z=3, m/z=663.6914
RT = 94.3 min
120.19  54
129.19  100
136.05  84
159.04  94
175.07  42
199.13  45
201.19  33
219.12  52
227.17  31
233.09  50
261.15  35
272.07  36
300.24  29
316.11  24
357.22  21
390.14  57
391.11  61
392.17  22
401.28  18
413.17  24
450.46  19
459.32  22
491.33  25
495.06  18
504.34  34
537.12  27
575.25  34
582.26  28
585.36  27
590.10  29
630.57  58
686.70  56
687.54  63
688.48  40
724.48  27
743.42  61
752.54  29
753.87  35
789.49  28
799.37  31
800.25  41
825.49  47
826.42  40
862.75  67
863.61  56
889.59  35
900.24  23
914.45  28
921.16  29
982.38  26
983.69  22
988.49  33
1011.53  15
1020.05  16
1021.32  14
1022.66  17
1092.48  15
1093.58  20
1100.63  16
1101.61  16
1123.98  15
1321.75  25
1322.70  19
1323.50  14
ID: TCWLILASIYHLGAAGATK
Chance of being right: 99%
Alternatives: none found
Modifications: none
Calculated monoisotopic mass: 1988.0554 Da
Taxon: Mus musculus
Observed mass: 1988.052 Da
Residues the ladder does not order: T1-W3, H11-L12, G13-K19
Peak identities:
120.19  54 (?)
129.19  100 (y1-H2O)
136.05  84 (Y immonium)
159.04  94 (W immonium)
175.07  42 (?)
199.13  45 (?)
201.19  33 (?)
219.12  52 (?)
227.17  31 (?)
233.09  50 (?)
261.15  35 (?)
272.07  36 (?)
300.24  29 (?)
316.11  24 (?)
357.22  21 (?)
390.14  57 (?)
391.11  61 (b3)
392.17  22 (b3 isotope)
401.28  18 (b7++)
413.17  24 (y9++)
450.46  19 (?)
459.32  22 (?)
491.33  25 (?)
495.06  18 (y10++)
504.34  34 (b4)
537.12  27 (?)
575.25  34 (y7)
582.26  28 (?)
585.36  27 (?)
590.10  29 (?)
630.57  58 (y13++)
686.70  56 (y14++)
687.54  63 (?)
688.48  40 (?)
724.48  27 (?)
743.42  61 (y15++)
752.54  29 (?)
753.87  35 (?)
789.49  28 (?)
799.37  31 (?)
800.25  41 (y16++)
825.49  47 (y9)
826.42  40 (?)
862.75  67 (?)
863.61  56 (?)
889.59  35 (?)
900.24  23 (?)
914.45  28 (?)
921.16  29 (?)
982.38  26 (?)
983.69  22 (?)
988.49  33 (y10)
1011.53  15 (?)
1020.05  16 (?)
1021.32  14 (?)
1022.66  17 (?)
1092.48  15 (?)
1093.58  20 (?)
1100.63  16 (?)
1101.61  16 (y11)
1123.98  15 (?)
1321.75  25 (?)
1322.70  19 (?)
1323.50  14 (?)

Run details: Sample from Mus musculus. The sample: strain: TX1072 female embryonic stem cell line or derived clone; material: embryonic stem cell nuclear extract; extract: anti-FLAG immunoprecipitation, on-bead digest. Proteins were cut into peptides with trypsin. Instrument: Orbitrap Fusion, HCD. Expect fragment mass errors of up to 0.5 m/z.